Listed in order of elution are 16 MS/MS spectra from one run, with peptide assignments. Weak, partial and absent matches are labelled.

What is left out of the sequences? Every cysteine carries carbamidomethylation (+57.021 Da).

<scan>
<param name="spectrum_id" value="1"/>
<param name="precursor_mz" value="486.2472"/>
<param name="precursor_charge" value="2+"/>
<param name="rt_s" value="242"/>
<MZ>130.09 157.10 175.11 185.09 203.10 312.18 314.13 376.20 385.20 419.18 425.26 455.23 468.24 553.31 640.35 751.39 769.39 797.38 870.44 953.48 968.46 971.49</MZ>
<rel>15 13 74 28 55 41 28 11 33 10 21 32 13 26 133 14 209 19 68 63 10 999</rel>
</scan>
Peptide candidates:
1) TTESQLHR, 0.99
Modified residues: none | Calculated monoisotopic mass: 970.4832 Da
Identified fragments: p = 971.49; y6 = 769.39; y5 = 640.35; a2 = 175.11; y7 = 870.44; b2 = 203.10; y2 = 312.18; y6²⁺ = 385.20; b2-H2O = 185.09; b3-H2O = 314.13; y4 = 553.31; y3 = 425.26; b7 = 797.38; y6-H2O = 751.39; y6-H2O²⁺ = 376.20; b4 = 419.18

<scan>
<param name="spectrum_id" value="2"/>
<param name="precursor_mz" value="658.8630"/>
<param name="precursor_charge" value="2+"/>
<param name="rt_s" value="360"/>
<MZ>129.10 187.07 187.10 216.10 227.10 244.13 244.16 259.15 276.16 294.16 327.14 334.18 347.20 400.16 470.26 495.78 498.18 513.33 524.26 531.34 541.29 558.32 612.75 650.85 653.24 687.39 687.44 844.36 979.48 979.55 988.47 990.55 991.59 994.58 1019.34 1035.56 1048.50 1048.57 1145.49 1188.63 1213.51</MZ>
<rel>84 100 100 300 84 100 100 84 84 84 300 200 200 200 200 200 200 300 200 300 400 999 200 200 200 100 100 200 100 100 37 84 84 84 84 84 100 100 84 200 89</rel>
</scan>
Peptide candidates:
1) KDEQERGITIK, 0.90
Modified residues: none | Calculated monoisotopic mass: 1315.7096 Da
Identified fragments: y5-H2O = 513.33; y5 = 531.34; y10 = 1188.63; b2 = 244.13; y6 = 687.44; y1-H2O = 129.10; b2-NH3 = 227.10

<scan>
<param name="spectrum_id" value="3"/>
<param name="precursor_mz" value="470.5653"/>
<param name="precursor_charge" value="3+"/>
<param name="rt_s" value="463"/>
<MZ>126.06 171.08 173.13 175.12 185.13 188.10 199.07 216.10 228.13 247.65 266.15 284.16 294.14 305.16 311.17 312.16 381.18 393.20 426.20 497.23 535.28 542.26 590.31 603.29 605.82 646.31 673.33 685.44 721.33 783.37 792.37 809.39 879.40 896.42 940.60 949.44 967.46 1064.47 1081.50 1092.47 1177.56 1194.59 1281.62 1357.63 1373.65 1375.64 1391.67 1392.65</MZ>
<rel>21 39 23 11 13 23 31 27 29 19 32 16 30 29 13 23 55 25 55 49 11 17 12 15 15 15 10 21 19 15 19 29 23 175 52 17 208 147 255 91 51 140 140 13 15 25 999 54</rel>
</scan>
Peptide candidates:
1) QSLNASAEDRYR, 0.99
Modified residues: none | Calculated monoisotopic mass: 1408.6695 Da
Identified fragments: y9 = 1081.50; y8 = 967.46; y7 = 896.42; y9-NH3 = 1064.47; y11 = 1281.62; y10 = 1194.59; b4-NH3 = 426.20; y10-NH3 = 1177.56; b5-NH3 = 497.23; b2-NH3 = 199.07; internal LN = 228.13; y4²⁺ = 305.16; y6 = 809.39; b2 = 216.10; a2 = 188.10; b3-NH3 = 312.16; y7-NH3 = 879.40; y3²⁺ = 247.65; y5-NH3 = 721.33; y8-H2O = 949.44; b8-H2O = 783.37; b3-H2O = 311.17; y1 = 175.12

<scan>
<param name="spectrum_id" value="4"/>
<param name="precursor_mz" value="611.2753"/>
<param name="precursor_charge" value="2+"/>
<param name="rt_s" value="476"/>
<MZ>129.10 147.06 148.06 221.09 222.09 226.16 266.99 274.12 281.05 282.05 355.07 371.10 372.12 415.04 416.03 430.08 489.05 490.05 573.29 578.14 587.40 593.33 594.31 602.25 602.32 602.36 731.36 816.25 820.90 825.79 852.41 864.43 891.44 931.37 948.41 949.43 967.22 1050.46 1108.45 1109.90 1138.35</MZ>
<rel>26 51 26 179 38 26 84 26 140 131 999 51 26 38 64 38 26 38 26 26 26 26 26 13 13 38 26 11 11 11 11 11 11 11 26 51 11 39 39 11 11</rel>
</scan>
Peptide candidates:
1) LCDESLNDQK, 0.60
Identified fragments: y9 = 1108.45; b2 = 274.12; y8 = 948.41

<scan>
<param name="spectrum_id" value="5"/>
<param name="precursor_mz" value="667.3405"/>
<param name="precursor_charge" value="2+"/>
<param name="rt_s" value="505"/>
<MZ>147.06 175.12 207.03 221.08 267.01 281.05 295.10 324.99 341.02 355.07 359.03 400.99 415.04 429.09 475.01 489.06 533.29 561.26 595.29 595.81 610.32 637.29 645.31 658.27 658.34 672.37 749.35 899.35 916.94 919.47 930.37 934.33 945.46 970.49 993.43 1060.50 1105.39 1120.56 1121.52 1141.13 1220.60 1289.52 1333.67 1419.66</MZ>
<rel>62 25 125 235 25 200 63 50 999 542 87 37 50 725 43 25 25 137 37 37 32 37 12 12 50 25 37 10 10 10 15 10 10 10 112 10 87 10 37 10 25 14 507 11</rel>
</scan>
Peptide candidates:
1) VLKDESEAGMVR, 0.90
Modified residues: none | Calculated monoisotopic mass: 1332.6708 Da
Identified fragments: p = 1333.67; y10²⁺ = 561.26; y9 = 993.43; p-H2O²⁺ = 658.34; y10 = 1121.52; y1 = 175.12; y5 = 533.29; y6-NH3 = 645.31; b10 = 1060.50

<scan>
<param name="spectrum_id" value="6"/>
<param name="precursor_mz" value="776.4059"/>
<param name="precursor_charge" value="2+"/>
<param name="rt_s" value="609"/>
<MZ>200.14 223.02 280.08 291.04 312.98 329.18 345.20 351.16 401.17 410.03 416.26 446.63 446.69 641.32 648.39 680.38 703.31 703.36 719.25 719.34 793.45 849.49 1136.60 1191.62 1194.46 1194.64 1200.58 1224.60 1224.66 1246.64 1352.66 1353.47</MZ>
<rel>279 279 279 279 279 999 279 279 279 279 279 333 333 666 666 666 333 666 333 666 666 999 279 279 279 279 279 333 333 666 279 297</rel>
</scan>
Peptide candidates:
1) AKESATDGLDKFAAK, 0.90
Modified residues: none | Calculated monoisotopic mass: 1550.7940 Da
Identified fragments: b3 = 329.18; y8 = 849.49; b14²⁺ = 703.36; b2 = 200.14; internal DGLD = 401.17; y11 = 1136.60; y13 = 1352.66

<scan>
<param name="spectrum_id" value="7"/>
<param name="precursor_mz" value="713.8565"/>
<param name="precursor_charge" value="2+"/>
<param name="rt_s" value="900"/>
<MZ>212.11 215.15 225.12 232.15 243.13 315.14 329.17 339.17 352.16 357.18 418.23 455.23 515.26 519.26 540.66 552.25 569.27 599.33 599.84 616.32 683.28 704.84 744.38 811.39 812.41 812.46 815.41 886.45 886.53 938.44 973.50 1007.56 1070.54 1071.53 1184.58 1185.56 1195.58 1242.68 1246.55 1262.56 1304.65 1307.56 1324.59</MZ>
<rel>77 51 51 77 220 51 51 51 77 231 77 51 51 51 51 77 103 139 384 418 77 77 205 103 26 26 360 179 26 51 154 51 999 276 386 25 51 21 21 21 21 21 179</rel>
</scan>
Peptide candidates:
1) LENPSAAQPTWGR, 0.99
Modified residues: none | Calculated monoisotopic mass: 1425.7001 Da
Identified fragments: y10 = 1070.54; y5 = 616.32; y11 = 1184.58; y7 = 815.41; b3 = 357.18; b2 = 243.13; y6 = 744.38; y8 = 886.45; y9 = 973.50; b8 = 811.39; y3 = 418.23; p-H2O²⁺ = 704.84; b2-H2O = 225.12; y4 = 519.26; b11 = 1195.58

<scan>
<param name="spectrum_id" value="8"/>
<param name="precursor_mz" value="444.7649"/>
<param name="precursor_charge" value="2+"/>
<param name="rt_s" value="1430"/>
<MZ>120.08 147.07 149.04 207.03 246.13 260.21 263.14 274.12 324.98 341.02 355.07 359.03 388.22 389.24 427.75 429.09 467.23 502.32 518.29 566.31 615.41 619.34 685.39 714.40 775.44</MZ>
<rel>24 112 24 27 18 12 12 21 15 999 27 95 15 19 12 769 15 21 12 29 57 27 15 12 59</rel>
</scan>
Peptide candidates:
1) LCLLEIK, 0.90
Modified residues: only the fixed ones | Calculated monoisotopic mass: 887.5150 Da
Identified fragments: y6 = 775.44; y5 = 615.41; y4 = 502.32; b2 = 274.12; y3 = 389.24; a2 = 246.13; y6²⁺ = 388.22

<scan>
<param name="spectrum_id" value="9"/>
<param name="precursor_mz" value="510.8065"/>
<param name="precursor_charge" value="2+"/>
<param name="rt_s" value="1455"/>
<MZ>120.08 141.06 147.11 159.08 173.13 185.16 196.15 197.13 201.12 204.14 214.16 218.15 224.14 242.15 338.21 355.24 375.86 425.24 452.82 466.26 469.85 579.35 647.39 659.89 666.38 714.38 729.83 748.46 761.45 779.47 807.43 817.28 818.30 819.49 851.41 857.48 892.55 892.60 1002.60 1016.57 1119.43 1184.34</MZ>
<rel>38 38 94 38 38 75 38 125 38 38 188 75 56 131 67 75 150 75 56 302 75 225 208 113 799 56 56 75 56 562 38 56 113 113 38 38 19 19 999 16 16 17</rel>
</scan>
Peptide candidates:
1) QIISLTFAK, 0.99
Modified residues: none | Calculated monoisotopic mass: 1019.6015 Da
Identified fragments: y6 = 666.38; y7 = 779.47; y4 = 466.26; y5 = 579.35; a2 = 214.16; b2 = 242.15; y1 = 147.11; y2 = 218.15; b3 = 355.24; b4-NH3 = 425.24; b3-NH3 = 338.21; b2-H2O = 224.14; y7-H2O = 761.45; imm(F) = 120.08; y2-NH3 = 201.12; b8-NH3 = 857.48; y8 = 892.55

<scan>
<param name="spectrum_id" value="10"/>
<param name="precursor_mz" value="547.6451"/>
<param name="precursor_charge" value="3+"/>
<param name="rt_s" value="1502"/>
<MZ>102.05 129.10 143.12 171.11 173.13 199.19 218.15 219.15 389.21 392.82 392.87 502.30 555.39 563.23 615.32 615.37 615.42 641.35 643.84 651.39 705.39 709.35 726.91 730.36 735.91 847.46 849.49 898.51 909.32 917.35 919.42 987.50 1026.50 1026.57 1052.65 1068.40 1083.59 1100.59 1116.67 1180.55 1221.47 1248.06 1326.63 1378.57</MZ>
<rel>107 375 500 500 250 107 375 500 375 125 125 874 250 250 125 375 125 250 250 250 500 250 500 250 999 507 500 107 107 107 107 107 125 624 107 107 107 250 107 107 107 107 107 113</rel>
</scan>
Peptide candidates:
1) AVELKIEDQLLVDR, 0.90
Modified residues: none | Calculated monoisotopic mass: 1639.9145 Da
Identified fragments: y12²⁺ = 735.91; y4 = 502.30; a2 = 143.12; y12-H2O²⁺ = 726.91; y3 = 389.21; y5 = 615.37; y9 = 1100.59; y8 = 987.50

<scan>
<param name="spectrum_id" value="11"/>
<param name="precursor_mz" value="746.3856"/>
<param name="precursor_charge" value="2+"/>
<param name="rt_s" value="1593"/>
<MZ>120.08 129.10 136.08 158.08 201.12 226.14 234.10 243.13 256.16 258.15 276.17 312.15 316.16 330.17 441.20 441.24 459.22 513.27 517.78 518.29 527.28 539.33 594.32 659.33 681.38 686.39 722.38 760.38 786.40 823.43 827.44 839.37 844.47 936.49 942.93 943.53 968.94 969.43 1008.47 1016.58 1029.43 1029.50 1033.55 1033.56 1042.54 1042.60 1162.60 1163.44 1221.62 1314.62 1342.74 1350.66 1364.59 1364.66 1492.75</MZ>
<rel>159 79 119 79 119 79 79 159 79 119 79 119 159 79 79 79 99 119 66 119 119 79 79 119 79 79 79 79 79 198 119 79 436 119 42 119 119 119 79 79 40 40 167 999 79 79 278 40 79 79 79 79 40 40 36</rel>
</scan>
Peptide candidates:
1) ESIEPLTEAFVEK, 0.90
Modified residues: none | Calculated monoisotopic mass: 1490.7504 Da
Identified fragments: y10 = 1162.60; y7 = 823.43; y9 = 1033.55; imm(F) = 120.08; y2-H2O = 258.15; b3-H2O = 312.15; y8 = 936.49; b3 = 330.17; b4-H2O = 441.20; y6 = 722.38

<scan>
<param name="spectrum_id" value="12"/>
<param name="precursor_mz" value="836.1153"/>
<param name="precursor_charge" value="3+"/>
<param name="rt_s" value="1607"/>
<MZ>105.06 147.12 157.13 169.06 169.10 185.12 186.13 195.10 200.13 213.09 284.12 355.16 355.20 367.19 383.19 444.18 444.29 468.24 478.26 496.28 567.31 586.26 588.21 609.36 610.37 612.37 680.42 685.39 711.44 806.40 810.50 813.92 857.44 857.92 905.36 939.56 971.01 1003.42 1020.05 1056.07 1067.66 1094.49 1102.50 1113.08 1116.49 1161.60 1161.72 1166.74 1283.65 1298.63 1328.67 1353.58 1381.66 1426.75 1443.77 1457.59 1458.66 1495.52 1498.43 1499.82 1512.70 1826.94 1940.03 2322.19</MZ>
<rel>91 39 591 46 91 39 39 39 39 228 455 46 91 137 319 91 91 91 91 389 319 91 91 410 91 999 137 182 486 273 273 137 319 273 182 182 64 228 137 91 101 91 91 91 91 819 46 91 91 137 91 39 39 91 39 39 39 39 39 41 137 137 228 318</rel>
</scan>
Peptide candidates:
1) ALPDAVLISEAKDEDEVVPAPTVK, 0.99
Modified residues: none | Calculated monoisotopic mass: 2505.3214 Da
Identified fragments: y6 = 612.37; y22²⁺ = 1161.60; a2 = 157.13; y7 = 711.44; internal PDAVLI = 609.36; internal PDAVL = 496.28; internal PDAV = 383.19; b6 = 567.31; y16²⁺ = 857.44; y22 = 2322.19; y8 = 810.50; internal PD = 213.09; y18 = 1940.03; y9 = 939.56; y15²⁺ = 813.92; y19²⁺ = 1020.05; y12 = 1298.63; y17 = 1826.94; b5 = 468.24; y21²⁺ = 1113.08; y13 = 1426.75

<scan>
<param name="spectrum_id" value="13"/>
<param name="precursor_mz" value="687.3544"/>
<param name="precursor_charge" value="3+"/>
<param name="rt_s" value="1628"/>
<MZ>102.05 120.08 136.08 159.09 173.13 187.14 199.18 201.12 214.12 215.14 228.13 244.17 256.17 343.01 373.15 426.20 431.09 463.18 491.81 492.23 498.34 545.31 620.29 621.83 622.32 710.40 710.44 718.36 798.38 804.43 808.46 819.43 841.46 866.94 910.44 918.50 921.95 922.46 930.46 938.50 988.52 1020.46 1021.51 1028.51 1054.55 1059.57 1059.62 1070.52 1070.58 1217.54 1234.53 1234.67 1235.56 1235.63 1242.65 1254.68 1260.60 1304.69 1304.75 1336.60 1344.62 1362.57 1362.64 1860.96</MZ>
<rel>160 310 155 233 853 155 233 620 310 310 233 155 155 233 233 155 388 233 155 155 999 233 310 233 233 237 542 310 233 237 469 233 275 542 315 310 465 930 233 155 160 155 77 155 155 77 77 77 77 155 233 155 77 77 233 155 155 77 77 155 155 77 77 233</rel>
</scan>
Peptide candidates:
1) SLQNFDIGDTKMPDPIIR, 0.60
Identified fragments: y4 = 498.34; a2 = 173.13; b2 = 201.12; y16-NH3²⁺ = 921.95; y7 = 841.46; y11²⁺ = 621.83; y16²⁺ = 930.46; y11 = 1242.65; b4-NH3 = 426.20

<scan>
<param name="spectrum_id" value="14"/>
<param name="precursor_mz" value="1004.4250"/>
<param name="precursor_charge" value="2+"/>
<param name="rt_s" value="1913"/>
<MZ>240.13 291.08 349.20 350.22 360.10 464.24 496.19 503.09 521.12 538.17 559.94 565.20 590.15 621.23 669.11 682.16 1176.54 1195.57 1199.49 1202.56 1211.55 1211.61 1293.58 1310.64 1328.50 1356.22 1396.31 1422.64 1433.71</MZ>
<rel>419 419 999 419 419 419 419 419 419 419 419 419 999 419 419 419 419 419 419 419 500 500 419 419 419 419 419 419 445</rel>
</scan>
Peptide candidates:
1) CFDDCVNDFTSANLTTK, 0.60
Identified fragments: y11 = 1211.61; b4 = 538.17; y12 = 1310.64

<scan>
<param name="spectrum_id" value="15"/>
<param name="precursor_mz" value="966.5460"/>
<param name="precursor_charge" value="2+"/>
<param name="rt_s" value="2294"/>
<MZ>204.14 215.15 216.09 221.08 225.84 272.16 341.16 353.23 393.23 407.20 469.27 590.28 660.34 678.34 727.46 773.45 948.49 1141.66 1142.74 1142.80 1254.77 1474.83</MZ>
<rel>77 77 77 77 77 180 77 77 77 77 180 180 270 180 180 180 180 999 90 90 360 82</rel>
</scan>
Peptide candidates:
1) ALSVSGYIPTTDLLNLVR, 0.60
Identified fragments: y10 = 1141.66; y11 = 1254.77; b7-H2O = 660.34; b3 = 272.16; b7 = 678.34; y13 = 1474.83

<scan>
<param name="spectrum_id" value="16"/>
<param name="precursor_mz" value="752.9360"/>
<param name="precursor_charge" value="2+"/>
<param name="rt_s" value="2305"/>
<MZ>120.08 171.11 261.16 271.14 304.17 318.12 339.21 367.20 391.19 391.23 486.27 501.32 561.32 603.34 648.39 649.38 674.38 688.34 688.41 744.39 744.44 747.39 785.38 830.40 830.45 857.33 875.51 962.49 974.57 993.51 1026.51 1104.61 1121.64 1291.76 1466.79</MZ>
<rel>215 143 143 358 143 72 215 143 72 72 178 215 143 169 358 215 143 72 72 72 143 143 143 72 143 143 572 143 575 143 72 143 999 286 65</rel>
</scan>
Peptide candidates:
1) VNGIFVNIFGGIVR, 0.99
Modified residues: none | Calculated monoisotopic mass: 1503.8562 Da
Identified fragments: y10 = 1121.64; y9 = 974.57; y8 = 875.51; b3 = 271.14; y6 = 648.39; y12 = 1291.76; imm(F) = 120.08; y5 = 501.32; internal IF = 261.16; b4-NH3 = 367.20; y10²⁺ = 561.32; y7-NH3 = 744.44; y10-NH3 = 1104.61

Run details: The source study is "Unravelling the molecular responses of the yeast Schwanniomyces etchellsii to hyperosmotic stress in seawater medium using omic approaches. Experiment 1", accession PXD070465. Conditions of this sample: organism: Schwanniomyces etchellsii; strain: CECT 11406; material: yeast cells. Proteins were proteolysed with trypsin. The measurements were made on TripleTOF 6600+.